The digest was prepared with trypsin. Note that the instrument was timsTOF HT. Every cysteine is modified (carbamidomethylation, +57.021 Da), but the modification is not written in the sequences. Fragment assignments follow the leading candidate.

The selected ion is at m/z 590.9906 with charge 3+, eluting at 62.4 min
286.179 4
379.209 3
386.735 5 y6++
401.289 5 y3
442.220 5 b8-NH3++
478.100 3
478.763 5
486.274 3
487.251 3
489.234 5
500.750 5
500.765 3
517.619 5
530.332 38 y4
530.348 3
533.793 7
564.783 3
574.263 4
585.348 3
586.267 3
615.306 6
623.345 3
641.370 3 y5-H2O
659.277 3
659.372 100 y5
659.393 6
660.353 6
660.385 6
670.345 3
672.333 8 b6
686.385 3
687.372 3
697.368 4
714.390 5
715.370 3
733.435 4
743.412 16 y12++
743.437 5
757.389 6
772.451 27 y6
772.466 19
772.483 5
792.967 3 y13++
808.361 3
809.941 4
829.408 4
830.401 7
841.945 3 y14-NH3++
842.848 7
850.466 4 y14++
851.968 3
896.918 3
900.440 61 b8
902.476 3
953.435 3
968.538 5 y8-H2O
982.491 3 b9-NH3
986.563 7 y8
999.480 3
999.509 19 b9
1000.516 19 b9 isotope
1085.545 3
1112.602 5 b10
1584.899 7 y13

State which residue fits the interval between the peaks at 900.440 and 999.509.
The gap amounts to 99.069; the matching residue is valine (V) at residue mass 99.068.

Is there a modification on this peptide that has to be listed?
No, none to report.

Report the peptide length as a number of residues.
Number of residues: 15.

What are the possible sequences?
ADVTREIDVIEEILR (very high, 99%)

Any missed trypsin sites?
Missed cleavages: 1; C-terminal to R5.

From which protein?
Phenylalanine--tRNA ligase beta subunit (pheT, A0A3M7TGJ8), residues 468 to 482.

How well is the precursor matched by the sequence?
The calculated m/z comes out at 590.9914, for an error of -1.3 ppm.

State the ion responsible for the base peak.
Peak at m/z 659.372, assigned y5: the last 5 residues (EEILR), charge 1+.